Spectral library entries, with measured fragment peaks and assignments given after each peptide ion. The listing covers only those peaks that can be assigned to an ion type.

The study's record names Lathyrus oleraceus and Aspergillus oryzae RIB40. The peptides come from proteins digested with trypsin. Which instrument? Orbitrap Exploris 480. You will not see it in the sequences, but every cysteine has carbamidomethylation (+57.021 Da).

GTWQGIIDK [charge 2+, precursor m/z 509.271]
129.102 140 y1-18
130.087 112 y1-17
131.082 275 a2
147.113 232 y1
159.077 172 b2
159.092 999 immonium W
262.139 323 y2
315.145 123 int. WQ
327.145 117 b3-18
375.225 232 y3
421.727 96 y7-17(2+)
500.265 96 precursor-18(2+)
545.331 591 y5
656.363 401 y6-17
673.390 349 y6
859.471 330 y7
Conf.: 99%

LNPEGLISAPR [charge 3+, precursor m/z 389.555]
175.120 120 y1
227.103 86 int. PE
228.137 94 b2
255.144 193 y2-17
272.171 154 y2
284.124 253 int. PEG
343.212 125 y3
397.209 126 int. PEGL
430.240 999 y4
511.245 86 b5
543.323 231 y5
607.307 99 b6-17
713.439 119 y7
Conf.: 99%

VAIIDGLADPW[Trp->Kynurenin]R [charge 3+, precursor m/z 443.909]
143.118 121 a2
157.134 49 int. AI-28
159.077 35 int. AD-28
171.113 119 b2
175.119 119 y1
185.129 53 int. AI
187.072 88 int. AD
199.180 79 int. II-28
227.176 28 int. II
231.626 255 y3(2+)
284.197 66 b3
286.140 84 int. IDG
289.141 33 y4(2+)
348.166 52 y2-17
357.175 47 int. DGLA
365.192 53 y2
399.224 37 int. IIDG
462.246 999 y3
494.296 25 b5-18
541.337 32 a6
569.329 133 b6
577.273 192 y4
648.311 261 y5
682.422 27 b7
818.417 53 y7
933.444 92 y8
Conf.: 90%

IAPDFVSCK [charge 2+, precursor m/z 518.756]
120.081 209 immonium F
130.087 201 y1-17
157.134 545 a2
185.129 290 b2
394.176 287 y3
426.699 999 y7(2+)
462.218 927 y8(2+)
510.250 384 precursor-17(2+)
640.315 484 y5
755.335 697 y6
852.388 750 y7
Conf.: 99%